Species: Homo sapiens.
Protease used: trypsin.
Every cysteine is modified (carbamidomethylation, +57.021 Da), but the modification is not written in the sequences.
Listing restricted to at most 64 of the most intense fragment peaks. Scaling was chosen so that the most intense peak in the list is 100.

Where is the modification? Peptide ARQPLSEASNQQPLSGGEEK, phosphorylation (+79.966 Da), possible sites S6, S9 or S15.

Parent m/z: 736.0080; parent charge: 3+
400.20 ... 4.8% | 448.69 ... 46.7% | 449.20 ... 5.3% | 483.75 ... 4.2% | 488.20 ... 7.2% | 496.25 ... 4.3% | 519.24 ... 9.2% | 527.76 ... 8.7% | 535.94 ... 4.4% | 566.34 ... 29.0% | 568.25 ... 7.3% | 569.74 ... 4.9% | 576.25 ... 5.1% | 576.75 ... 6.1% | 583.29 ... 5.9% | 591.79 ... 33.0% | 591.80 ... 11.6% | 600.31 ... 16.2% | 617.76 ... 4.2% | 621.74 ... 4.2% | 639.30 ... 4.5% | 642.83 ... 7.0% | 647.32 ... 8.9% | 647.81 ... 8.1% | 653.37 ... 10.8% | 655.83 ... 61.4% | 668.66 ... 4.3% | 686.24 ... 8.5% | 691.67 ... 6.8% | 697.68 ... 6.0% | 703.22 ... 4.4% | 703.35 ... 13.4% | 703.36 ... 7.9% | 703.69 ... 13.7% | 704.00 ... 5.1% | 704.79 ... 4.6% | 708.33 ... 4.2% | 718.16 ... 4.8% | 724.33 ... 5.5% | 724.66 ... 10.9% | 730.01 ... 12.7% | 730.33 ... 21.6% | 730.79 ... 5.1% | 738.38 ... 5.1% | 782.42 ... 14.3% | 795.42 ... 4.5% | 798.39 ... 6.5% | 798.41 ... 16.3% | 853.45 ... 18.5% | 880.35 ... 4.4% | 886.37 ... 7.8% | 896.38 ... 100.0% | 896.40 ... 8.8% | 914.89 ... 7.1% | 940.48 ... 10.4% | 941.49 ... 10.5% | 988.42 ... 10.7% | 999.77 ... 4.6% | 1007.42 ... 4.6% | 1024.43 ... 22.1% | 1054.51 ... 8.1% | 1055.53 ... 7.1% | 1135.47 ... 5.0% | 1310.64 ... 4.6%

The observation of y8(2+) at 448.69, b12(2+) at 655.83 and y8 at 896.38 is consistent with S15 and inconsistent with S9. The fragment evidence, y8(2+) at 448.69, b12(2+) at 655.83 and y8 at 896.38, agrees with S15 but not with S6. The modification lies on S15, hence ARQPLSEASNQQPLS[Phospho]GGEEK.

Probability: 0.99
Marked peaks: 448.69 = y8(2+); 519.24 = y5; 527.76 = b10(2+); 566.34 = b5; 576.75 = y10(2+); 583.29 = b11-NH3(2+); 591.79 = b11(2+); 647.32 = b12-NH3(2+); 653.37 = b6; 655.83 = b12(2+); 686.24 = y6; 703.35 = prec-H3PO4(3+); 730.01 = prec-H2O(3+); 730.33 = prec-NH3(3+); 782.42 = b7; 798.39 = y8-H3PO4; 853.45 = b8; 896.38 = y8; 940.48 = b9; 941.49 = b9 M+1; 1024.43 = y9; 1054.51 = b10; 1135.47 = y10-NH3; 1310.64 = b12